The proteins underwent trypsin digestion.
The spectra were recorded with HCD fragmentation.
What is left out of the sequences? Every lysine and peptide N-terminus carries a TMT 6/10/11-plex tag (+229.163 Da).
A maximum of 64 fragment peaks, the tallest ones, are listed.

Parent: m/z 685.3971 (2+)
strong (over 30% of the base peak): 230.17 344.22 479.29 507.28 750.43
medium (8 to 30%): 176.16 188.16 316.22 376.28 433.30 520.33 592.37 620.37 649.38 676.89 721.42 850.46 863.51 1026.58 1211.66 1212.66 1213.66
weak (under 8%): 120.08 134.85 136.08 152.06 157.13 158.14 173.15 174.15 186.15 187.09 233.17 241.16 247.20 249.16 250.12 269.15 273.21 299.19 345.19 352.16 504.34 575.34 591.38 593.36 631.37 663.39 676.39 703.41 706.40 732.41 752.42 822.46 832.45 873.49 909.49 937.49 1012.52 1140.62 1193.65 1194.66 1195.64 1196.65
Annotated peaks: 136.08 = imm. Y, 230.17 = whole tag, 316.22 = a1+, 344.22 = b1+, 376.28 = y1+, 433.30 = y2+, 479.29 = a2+, 507.28 = b2+, 520.33 = y3+, 592.37 = a3+, 620.37 = b3+, 631.37 = y4-H2O+, 649.38 = y4+, 676.39 = precursor-H2O++, 676.89 = precursor-NH3++, 703.41 = b4-H2O+, 721.42 = b4+, 732.41 = y5-H2O+, 750.43 = y5+, 832.45 = b5-H2O+, 850.46 = b5+, 863.51 = y6+, 909.49 = a6+, 937.49 = b6+, 1026.58 = y7+
ID: NYITESGK [very strong, 99%]
PTMs: only the fixed ones
Chemical formula: C55[13C]8H102N12[15N]2O19
Mass error: +10.3 ppm
Backbone bonds with an ion: 7 of 7
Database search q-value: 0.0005
Residues the ladder does not order: none